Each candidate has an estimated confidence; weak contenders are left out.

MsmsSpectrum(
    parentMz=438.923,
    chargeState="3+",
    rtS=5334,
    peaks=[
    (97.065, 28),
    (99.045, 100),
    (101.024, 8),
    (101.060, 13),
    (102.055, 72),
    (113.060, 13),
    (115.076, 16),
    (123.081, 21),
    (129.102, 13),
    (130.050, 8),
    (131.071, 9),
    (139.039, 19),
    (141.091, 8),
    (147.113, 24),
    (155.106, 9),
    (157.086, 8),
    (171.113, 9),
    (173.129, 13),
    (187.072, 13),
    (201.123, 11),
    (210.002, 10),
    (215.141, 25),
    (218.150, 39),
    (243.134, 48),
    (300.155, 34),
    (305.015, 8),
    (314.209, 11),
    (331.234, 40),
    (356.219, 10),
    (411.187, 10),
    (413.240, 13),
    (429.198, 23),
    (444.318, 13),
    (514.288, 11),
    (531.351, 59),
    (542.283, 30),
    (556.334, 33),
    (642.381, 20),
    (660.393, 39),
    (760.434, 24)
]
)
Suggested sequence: IELGEIESILAK 99%
Modifications: none
Calculated mass: 1313.7442 Da
Bonds covered: 10 of 11
Observed mass: 1313.747 Da
Identified fragments: E immonium = 102.055, y1-H2O+ = 129.102, y1+ = 147.113, internal-LG = 171.113, internal-GE = 187.072, y2-NH3+ = 201.123, a2+ = 215.141, y2+ = 218.150, b2+ = 243.134, internal-ELG = 300.155, y3-NH3+ = 314.209, y3+ = 331.234, b3+ = 356.219, b4+ = 413.240, internal-ELGE = 429.198, y4+ = 444.318, a5+ = 514.288, y5+ = 531.351, b5+ = 542.283, y6-H2O+ = 642.381, y6+ = 660.393

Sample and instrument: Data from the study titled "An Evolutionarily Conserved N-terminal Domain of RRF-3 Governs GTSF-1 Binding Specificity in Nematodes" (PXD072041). Species listed for the study: Caenorhabditis briggsae and Pristionchus pacificus. The sample: material: whole animals (gravid adults); genotype: wild type; treatment: IgG control (rabbit IgG); time: adult; extract: immunoprecipitation. The proteins underwent trypsin digestion. Acquisition details: instrument Q Exactive Plus, fragmentation HCD.